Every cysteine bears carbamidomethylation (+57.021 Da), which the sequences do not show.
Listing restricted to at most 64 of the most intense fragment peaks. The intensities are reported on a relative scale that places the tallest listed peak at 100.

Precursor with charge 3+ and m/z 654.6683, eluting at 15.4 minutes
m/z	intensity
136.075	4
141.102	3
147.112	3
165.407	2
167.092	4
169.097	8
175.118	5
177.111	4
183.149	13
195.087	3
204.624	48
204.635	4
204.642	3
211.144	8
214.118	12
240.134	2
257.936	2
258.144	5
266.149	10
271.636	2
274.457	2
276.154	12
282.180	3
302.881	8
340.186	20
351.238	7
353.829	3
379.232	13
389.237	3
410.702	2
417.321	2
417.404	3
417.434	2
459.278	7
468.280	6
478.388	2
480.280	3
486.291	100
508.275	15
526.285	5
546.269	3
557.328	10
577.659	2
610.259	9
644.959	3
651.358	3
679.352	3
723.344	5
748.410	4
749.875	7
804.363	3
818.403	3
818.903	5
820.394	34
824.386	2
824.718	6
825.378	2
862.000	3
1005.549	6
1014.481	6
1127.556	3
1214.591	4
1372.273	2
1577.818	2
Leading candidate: VNIHGGAVSLGHPIGM[Dioxidation]SGAR (85%)
Precursor error: -3.6 ppm; Explained intensity: 23%; Bond coverage: 11 of 19; Species: Mus musculus; Neutral mass: 1960.983 Da; Order taken from the database: V1-N2, G5-V8, G15-A19
Peak assignments:
136.075	4	unassigned
141.102	3	unassigned
147.112	3	unassigned
165.407	2	unassigned
167.092	4	unassigned
169.097	8	unassigned
175.118	5	y1
177.111	4	unassigned
183.149	13	unassigned
195.087	3	unassigned
204.624	48	unassigned
204.635	4	unassigned
204.642	3	unassigned
211.144	8	unassigned
214.118	12	b2
240.134	2	int AVS-H2O
257.936	2	unassigned
258.144	5	int AVS
266.149	10	unassigned
271.636	2	unassigned
274.457	2	unassigned
276.154	12	unassigned
282.180	3	unassigned
302.881	8	unassigned
340.186	20	unassigned
351.238	7	unassigned
353.829	3	unassigned
379.232	13	unassigned
389.237	3	unassigned
410.702	2	y8 2+
417.321	2	unassigned
417.404	3	unassigned
417.434	2	unassigned
459.278	7	unassigned
468.280	6	unassigned
478.388	2	unassigned
480.280	3	unassigned
486.291	100	unassigned
508.275	15	unassigned
526.285	5	unassigned
546.269	3	unassigned
557.328	10	unassigned
577.659	2	unassigned
610.259	9	y6
644.959	3	unassigned
651.358	3	unassigned
679.352	3	unassigned
723.344	5	y7
748.410	4	b8
749.875	7	y16 2+
804.363	3	unassigned
818.403	3	y17 2+
818.903	5	y17 2+ M+1
820.394	34	y8
824.386	2	unassigned
824.718	6	unassigned
825.378	2	unassigned
862.000	3	unassigned
1005.549	6	b11
1014.481	6	y10
1127.556	3	y11
1214.591	4	y12
1372.273	2	unassigned
1577.818	2	unassigned

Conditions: The sample comes from Mus musculus. Experimental condition: treatment: anti-DBT antibody pull-down. The digesting enzyme was trypsin. Precursors were fragmented using HCD; instrument: Q Exactive.